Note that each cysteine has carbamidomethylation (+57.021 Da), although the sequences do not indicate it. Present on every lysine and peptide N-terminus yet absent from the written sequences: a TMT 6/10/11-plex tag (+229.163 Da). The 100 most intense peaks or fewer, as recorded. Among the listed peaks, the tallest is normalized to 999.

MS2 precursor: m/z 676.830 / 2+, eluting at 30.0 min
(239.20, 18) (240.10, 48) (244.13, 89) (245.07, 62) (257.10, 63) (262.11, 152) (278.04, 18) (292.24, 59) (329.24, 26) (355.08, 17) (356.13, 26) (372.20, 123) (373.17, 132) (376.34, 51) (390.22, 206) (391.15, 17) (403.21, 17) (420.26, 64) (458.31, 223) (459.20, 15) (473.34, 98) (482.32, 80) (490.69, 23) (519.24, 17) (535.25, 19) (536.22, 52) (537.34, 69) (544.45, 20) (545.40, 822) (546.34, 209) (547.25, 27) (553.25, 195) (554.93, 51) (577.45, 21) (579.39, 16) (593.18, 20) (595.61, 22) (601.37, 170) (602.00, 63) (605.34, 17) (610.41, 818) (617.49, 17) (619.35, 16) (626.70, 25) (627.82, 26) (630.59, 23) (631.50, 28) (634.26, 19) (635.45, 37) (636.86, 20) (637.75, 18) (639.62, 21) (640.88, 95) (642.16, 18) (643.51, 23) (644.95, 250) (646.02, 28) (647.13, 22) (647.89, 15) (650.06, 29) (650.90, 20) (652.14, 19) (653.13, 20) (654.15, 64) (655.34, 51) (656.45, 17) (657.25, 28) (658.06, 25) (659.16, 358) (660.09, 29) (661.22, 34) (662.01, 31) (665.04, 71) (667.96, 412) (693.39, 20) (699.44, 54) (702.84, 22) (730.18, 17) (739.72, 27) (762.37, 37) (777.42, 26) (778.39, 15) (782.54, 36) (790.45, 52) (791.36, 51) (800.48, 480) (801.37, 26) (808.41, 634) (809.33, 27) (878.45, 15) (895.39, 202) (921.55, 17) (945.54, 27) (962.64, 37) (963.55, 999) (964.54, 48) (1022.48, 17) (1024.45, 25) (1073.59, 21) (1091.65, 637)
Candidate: VESPGTYQQD (prob. 0.99)
PTMs: only the fixed ones | Elemental formula: C55[13C]4H90N13[15N]O22 | Calculated monoisotopic mass: 1351.6459 Da | Matched intensity: 61% | Bonds covered: 7 of 9 | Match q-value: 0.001 | Measured neutral mass: 1351.645 Da | Peptide ends: one end was not made by the enzyme | Order not fixed by the main ion series: P4-G5, Q9-D10
Identified fragments:
244.13 → y2-H2O
262.11 → y2
329.24 → b1
372.20 → y3-H2O
373.17 → y3-NH3
390.22 → y3
391.15 → y3 13C
458.31 → b2
459.20 → b2 13C
536.22 → y4-NH3
545.40 → b3
546.34 → b3 13C
553.25 → y4
667.96 → precursor-H2O++
693.39 → y6-H2O
699.44 → b5
782.54 → b6-H2O
790.45 → y7-H2O
800.48 → b6
801.37 → b6 13C
808.41 → y7
809.33 → y7 13C
895.39 → y8
945.54 → b7-H2O
963.55 → b7
964.54 → b7 13C
1024.45 → y9
1073.59 → b8-H2O
1091.65 → b8

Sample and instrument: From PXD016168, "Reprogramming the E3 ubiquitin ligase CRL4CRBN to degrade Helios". The origin of the sample is Homo sapiens. The sample: run type: fraction series; strain: Jurkat; material: cells; health: T-cell acute lymphoblastic leukemia cell line; time: 4 hours; tmt channels: vehicle (DMSO) x3, ALV1 1 µM, ALV2 1 µM; fraction: 22. The protease here was trypsin. Spectra from Orbitrap Fusion Lumos, fragmentation method CID. Fragment tolerance: 0.5 m/z.